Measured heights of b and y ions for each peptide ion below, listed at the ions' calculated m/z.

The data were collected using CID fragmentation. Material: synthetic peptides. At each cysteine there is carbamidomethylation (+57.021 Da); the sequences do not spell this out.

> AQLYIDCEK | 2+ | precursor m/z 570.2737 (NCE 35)
- 200.1030|0.329 = b2
- 276.1101|0.004 = y4 2+
- 276.1554|0.004 = y2
- 313.1870|0.280 = b3
- 414.1838|0.003 = y6 2+
- 436.1860|0.095 = y3
- 470.7259|0.025 = y7 2+
- 476.2504|0.154 = b4
- 534.7551|0.037 = y8 2+
- 551.2130|0.303 = y4
- 589.3344|0.103 = b5
- 664.2971|0.346 = y5
- 704.3614|0.071 = b6
- 827.3604|0.789 = y6
- 864.3920|0.010 = b7
- 940.4445|1.000 = y7
- 993.4346|0.021 = b8
- 1068.5031|0.001 = y8

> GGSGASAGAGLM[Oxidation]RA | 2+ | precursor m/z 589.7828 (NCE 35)
- 202.0822|0.005 = b3
- 246.1561|0.055 = y2
- 259.1037|0.007 = b4
- 330.1408|0.063 = b5
- 346.1814|0.007 = y7 2+
- 393.1915|0.135 = y3
- 417.1729|0.065 = b6
- 425.2160|0.041 = y9 2+
- 460.7346|0.073 = y10 2+
- 488.2100|0.131 = b7
- 489.2453|0.159 = y11 2+
- 506.2755|0.079 = y4
- 532.7613|0.150 = y12 2+
- 545.2314|0.481 = b8
- 545.2589|0.481 = b13 2+
- 561.2720|0.043 = y13 2+
- 563.2970|0.494 = y5
- 616.2686|0.065 = b9
- 634.3341|0.168 = y6
- 673.2900|0.029 = b10
- 691.3556|1.000 = y7
- 762.3927|0.414 = y8
- 786.3741|0.049 = b11
- 849.4247|0.421 = y9
- 920.4619|0.049 = y10
- 933.4095|0.031 = b12
- 977.4833|0.024 = y11
- 1064.5153|0.001 = y12
- 1089.5106|0.003 = b13

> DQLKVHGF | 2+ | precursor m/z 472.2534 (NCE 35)
- 166.0863|0.131 = y1
- 223.1077|0.327 = y2
- 230.1212|0.001 = y4 2+
- 243.1396|0.010 = b4 2+
- 244.0928|0.782 = b2
- 294.1686|0.085 = y5 2+
- 350.7107|0.091 = y6 2+
- 357.1768|0.181 = b3
- 360.1666|0.343 = y3
- 361.2032|0.446 = b6 2+
- 389.7140|0.326 = b7 2+
- 414.7400|0.491 = y7 2+
- 459.2350|0.272 = y4
- 485.2718|0.053 = b4
- 584.3402|0.162 = b5
- 587.3300|0.660 = y5
- 700.4141|1.000 = y6
- 721.3992|0.481 = b6
- 778.4206|0.074 = b7
- 828.4727|0.001 = y7

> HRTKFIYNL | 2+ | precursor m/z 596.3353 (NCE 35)
- 246.1448|0.162 = y2
- 294.1673|0.101 = b2
- 392.2348|0.180 = b6 2+
- 395.2150|0.018 = b3
- 399.2314|0.025 = y6 2+
- 409.2082|0.166 = y3
- 473.7665|0.563 = b7 2+
- 522.2922|0.670 = y4
- 523.3099|0.193 = b4
- 527.8058|0.029 = y8 2+
- 530.7880|1.000 = b8 2+
- 669.3607|0.029 = y5
- 670.3784|0.132 = b5
- 783.4624|0.613 = b6
- 797.4556|0.031 = y6
- 898.5033|0.113 = y7
- 946.5258|0.270 = b7
- 1054.6044|0.038 = y8

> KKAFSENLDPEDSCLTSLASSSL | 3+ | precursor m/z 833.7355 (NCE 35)
- 257.1972|0.004 = b2
- 306.1660|0.043 = y3
- 328.2343|0.029 = b3
- 346.1923|0.007 = b6 2+
- 393.1980|0.102 = y4
- 403.2138|0.033 = b7 2+
- 459.7558|0.174 = b8 2+
- 464.2351|0.073 = y5
- 517.2693|1.000 = b9 2+
- 562.3348|0.011 = b5
- 577.3192|0.082 = y6
- 630.3170|0.167 = b11 2+
- 664.3512|0.116 = y7
- 687.8304|0.264 = b12 2+
- 691.3774|0.046 = b6
- 731.3464|0.087 = b13 2+
- 765.3989|0.111 = y8
- 805.4203|0.114 = b7
- 811.3618|0.090 = b14 2+
- 867.9038|0.128 = b15 2+
- 878.4829|0.023 = y9
- 918.4276|0.394 = b16 2+
- 918.5043|0.394 = b8
- 961.9437|0.120 = b17 2+
- 1018.4857|0.627 = b18 2+
- 1033.5312|0.135 = b9
- 1038.5135|0.019 = y10
- 1054.0043|0.958 = b19 2+
- 1097.5203|0.715 = b20 2+
- 1125.5457|0.049 = y11
- 1141.0363|0.928 = b21 2+
- 1184.5522|0.592 = b22 2+
- 1186.0521|0.379 = y22 2+
- 1240.5725|0.028 = y12
- 1259.6266|0.006 = b11
- 1466.6680|0.312 = y14
- 1581.6948|0.057 = y15
- 1694.7789|0.016 = y16

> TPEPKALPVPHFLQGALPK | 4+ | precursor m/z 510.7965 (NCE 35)
- 147.1128|0.005 = y1
- 179.1284|0.002 = y3 2+
- 199.1077|0.051 = b2
- 243.1577|0.016 = y5 2+
- 244.1656|0.043 = y2
- 277.1526|0.012 = b5 2+
- 307.1870|0.007 = y6 2+
- 312.6712|0.012 = b6 2+
- 328.1503|0.048 = b3
- 337.5309|0.009 = y9 3+
- 357.2496|0.029 = y3
- 369.2133|0.272 = b7 2+
- 417.7396|0.072 = b8 2+
- 425.2031|0.026 = b4
- 428.2867|0.031 = y4
- 435.2556|0.536 = y12 3+
- 437.2633|0.065 = y8 2+
- 438.9117|0.055 = b12 3+
- 467.2738|0.156 = b9 2+
- 472.9503|0.024 = y13 3+
- 476.6064|0.056 = b13 3+
- 485.3082|0.392 = y5
- 496.6293|0.134 = y14 3+
- 519.2925|0.008 = b14 3+
- 538.2997|0.010 = b15 3+
- 539.3276|0.038 = y15 3+
- 553.2980|0.087 = b5
- 554.3191|0.719 = y10 2+
- 561.9788|0.023 = b16 3+
- 584.3297|0.089 = b11 2+
- 599.6735|0.040 = b17 3+
- 603.8533|0.059 = y11 2+
- 613.3668|0.135 = y6
- 614.6927|0.089 = y17 3+
- 624.3351|0.070 = b6
- 632.0244|0.019 = b18 3+
- 647.0436|0.326 = y18 3+
- 652.3797|1.000 = y12 2+
- 657.8639|0.038 = b12 2+
- 708.9218|0.061 = y13 2+
- 714.4059|0.038 = b13 2+
- 726.4509|0.050 = y7
- 737.4192|0.146 = b7
- 744.4403|0.038 = y14 2+
- 778.4352|0.012 = b14 2+
- 806.9459|0.033 = b15 2+
- 808.4878|0.013 = y15 2+
- 834.4720|0.008 = b8
- 842.4645|0.045 = b16 2+
- 873.5193|0.036 = y8
- 899.0065|0.012 = b17 2+
- 933.5404|0.007 = b9
- 947.5329|0.002 = b18 2+
- 1010.5782|0.006 = y9
- 1107.6310|0.027 = y10
- 1206.6993|0.001 = y11

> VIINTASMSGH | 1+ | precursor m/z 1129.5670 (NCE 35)
- 326.2438|0.053 = b3
- 431.1707|0.228 = y4
- 440.2867|0.102 = b4
- 518.2028|0.919 = y5
- 541.3344|0.086 = b5
- 589.2399|0.486 = y6
- 612.3715|0.148 = b6
- 690.2875|0.735 = y7
- 699.4036|0.275 = b7
- 804.3305|1.000 = y8
- 830.4440|0.189 = b8
- 917.4146|0.975 = y9
- 917.4761|0.975 = b9
- 974.4976|0.257 = b10
- 1030.4987|0.043 = y10

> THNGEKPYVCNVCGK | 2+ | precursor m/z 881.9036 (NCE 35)
- 353.1568|0.026 = b3
- 364.1649|0.091 = y3
- 410.1783|0.011 = b4
- 463.2333|0.034 = y4
- 464.2196|0.001 = b8 2+
- 500.2230|0.002 = y8 2+
- 539.2208|0.225 = b5
- 577.2762|0.034 = y5
- 593.7691|0.014 = b10 2+
- 612.7968|0.015 = y10 2+
- 650.7906|0.044 = b11 2+
- 667.3158|0.201 = b6
- 700.3248|0.054 = b12 2+
- 705.8289|0.017 = y12 2+
- 737.3069|0.200 = y6
- 762.8503|0.416 = y13 2+
- 764.3686|0.009 = b7
- 780.3401|0.076 = b13 2+
- 808.8508|0.069 = b14 2+
- 831.3798|0.096 = y14 2+
- 836.3753|0.171 = y7
- 927.4319|0.050 = b8
- 999.4387|0.032 = y8
- 1026.5004|0.158 = b9
- 1096.4915|1.000 = y9
- 1186.5310|0.068 = b10
- 1224.5864|0.240 = y10
- 1300.5739|0.042 = b11
- 1353.6290|0.020 = y11
- 1399.6423|0.189 = b12
- 1410.6504|0.167 = y12
- 1524.6934|0.180 = y13
- 1559.6730|0.030 = b13
- 1616.6945|0.007 = b14

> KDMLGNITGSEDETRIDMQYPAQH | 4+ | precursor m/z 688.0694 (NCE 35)
- 226.6162|0.184 = y4 2+
- 244.1292|0.081 = b2
- 273.1412|0.005 = b5 2+
- 284.1353|0.018 = y2
- 308.1479|0.081 = y5 2+
- 330.1627|0.009 = b6 2+
- 355.1725|0.054 = y3
- 375.1697|0.056 = b3
- 386.7047|0.068 = b7 2+
- 420.2047|0.016 = y10 3+
- 437.2286|0.297 = b8 2+
- 437.6974|0.297 = y7 2+
- 452.2252|0.957 = y4
- 453.8873|0.042 = y11 3+
- 465.7393|0.042 = b9 2+
- 488.2537|0.107 = b4
- 495.2109|0.133 = y8 2+
- 496.9015|0.031 = y12 3+
- 509.2553|0.059 = b10 2+
- 535.2438|0.053 = y13 3+
- 545.2752|0.065 = b5
- 549.9263|0.074 = b15 3+
- 551.7529|0.088 = y9 2+
- 573.7766|0.167 = b11 2+
- 578.2580|0.088 = y14 3+
- 587.6210|0.079 = b16 3+
- 607.2687|0.255 = y15 3+
- 615.2885|0.505 = y5
- 626.2759|0.417 = y16 3+
- 629.8035|0.112 = y10 2+
- 631.2901|0.204 = b12 2+
- 659.3181|0.191 = b6
- 659.9584|0.553 = y17 3+
- 695.8114|0.034 = b13 2+
- 697.6531|0.033 = y18 3+
- 712.3297|0.266 = b19 3+
- 735.6674|0.022 = y19 3+
- 743.3471|0.133 = y6
- 744.8486|0.199 = y12 2+
- 746.3352|0.116 = b14 2+
- 754.6746|0.147 = y20 3+
- 766.6841|0.630 = b20 3+
- 772.4022|0.282 = b7
- 792.3693|0.075 = y21 3+
- 799.0350|0.025 = b21 3+
- 802.3621|0.822 = y13 2+
- 822.7141|0.122 = b22 3+
- 824.3858|0.245 = b15 2+
- 836.0494|0.198 = y22 3+
- 865.4002|0.150 = b23 3+
- 866.8834|0.159 = y14 2+
- 873.4499|0.261 = b8
- 874.3876|0.258 = y7
- 874.3917|0.258 = y23 3+
- 880.9278|0.098 = b16 2+
- 910.3994|0.819 = y15 2+
- 930.4713|0.375 = b9
- 938.4413|1.000 = b17 2+
- 938.9102|1.000 = y16 2+
- 989.4146|0.445 = y8
- 989.4340|0.445 = y17 2+
- 1003.9615|0.129 = b18 2+
- 1017.5034|0.037 = b10
- 1067.9908|0.907 = b19 2+
- 1102.4987|0.007 = y9
- 1131.5082|0.006 = y20 2+
- 1146.5459|0.025 = b11
- 1149.5225|0.215 = b20 2+
- 1253.5704|0.007 = y22 2+
- 1258.5997|0.004 = y10
- 1261.5729|0.020 = b12
- 1488.6899|0.006 = y12

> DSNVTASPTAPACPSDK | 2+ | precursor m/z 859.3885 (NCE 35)
- 262.1397|0.010 = y2
- 317.1092|0.035 = b3
- 349.1718|0.004 = y3
- 416.1776|0.075 = b4
- 423.1947|0.018 = y8 2+
- 446.2245|0.264 = y4
- 517.2253|0.041 = b5
- 522.2449|0.011 = y10 2+
- 588.2624|0.149 = b6
- 606.2552|0.063 = y5
- 651.8033|0.017 = y13 2+
- 675.2944|0.311 = b7
- 677.2923|0.017 = y6
- 701.3376|0.018 = y14 2+
- 758.3590|0.038 = y15 2+
- 772.3472|0.014 = b8
- 774.3451|1.000 = y7
- 801.8751|0.058 = y16 2+
- 845.3822|0.105 = y8
- 873.3948|0.017 = b9
- 944.4319|0.439 = b10
- 946.4299|0.029 = y9
- 1043.4827|0.954 = y10
- 1112.5219|0.066 = b12
- 1130.5146|0.733 = y11
- 1201.5518|0.177 = y12
- 1272.5525|0.231 = b13
- 1302.5995|0.406 = y13
- 1401.6678|0.007 = y14
- 1456.6373|0.008 = b15
- 1571.6642|0.012 = b16